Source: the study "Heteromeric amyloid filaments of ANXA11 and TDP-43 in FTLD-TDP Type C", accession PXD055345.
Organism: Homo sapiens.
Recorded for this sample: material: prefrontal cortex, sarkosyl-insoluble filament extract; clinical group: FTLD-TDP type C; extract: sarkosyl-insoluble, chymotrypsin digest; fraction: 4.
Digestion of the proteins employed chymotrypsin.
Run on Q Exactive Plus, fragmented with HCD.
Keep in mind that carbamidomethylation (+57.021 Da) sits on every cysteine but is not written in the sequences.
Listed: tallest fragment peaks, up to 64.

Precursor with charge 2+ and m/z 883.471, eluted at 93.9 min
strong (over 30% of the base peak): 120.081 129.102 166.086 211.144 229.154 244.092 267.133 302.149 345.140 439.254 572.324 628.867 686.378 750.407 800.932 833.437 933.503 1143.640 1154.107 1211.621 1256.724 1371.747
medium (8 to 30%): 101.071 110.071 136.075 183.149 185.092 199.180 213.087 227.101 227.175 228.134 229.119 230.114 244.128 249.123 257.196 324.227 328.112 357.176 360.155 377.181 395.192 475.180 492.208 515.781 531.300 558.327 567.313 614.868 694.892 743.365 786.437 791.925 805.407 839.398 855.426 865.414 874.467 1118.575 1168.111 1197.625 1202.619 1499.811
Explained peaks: 166.086: y1; 267.133: y2; 395.192: y3; 833.437: y7; 257.196: b2; 786.437: b7; 933.503: b8; 515.781: b9^2+; 1143.640: b10; 572.324: b10^2+; 1256.724: b11; 628.867: b11^2+; 1371.747: b12; 686.378: b12^2+; 1499.811: b13; 750.407: b13^2+; 800.932: b14^2+; 249.123: y2-H2O; 377.181: y3-H2O; 492.208: y4-H2O; 791.925: b14-H2O^2+; 874.467: prec-H2O^2+; 183.149: internal PL-CO; 199.180: internal LI-CO; 211.144: internal PL; 227.175: internal LI; 229.119: internal ID; 230.114: internal QT; 244.092: internal DQ; 324.227: internal PLI; 345.140: internal DQT; 357.176: internal IDQ; 439.254: internal PLID; 567.313: internal PLIDQ; 101.071: Q immonium; 120.081: F immonium
Best candidate: KKLGTEEFPLIDQTF
Chance of being right: 99%
PTMs: none; Elemental formula: C82H128N18O25; Calculated mass: 1764.9298 Da; Intensity explained: 67%; Bond coverage: 9 of 14; Neutral mass: 1764.927 Da; Cleavage: one end was not made by the enzyme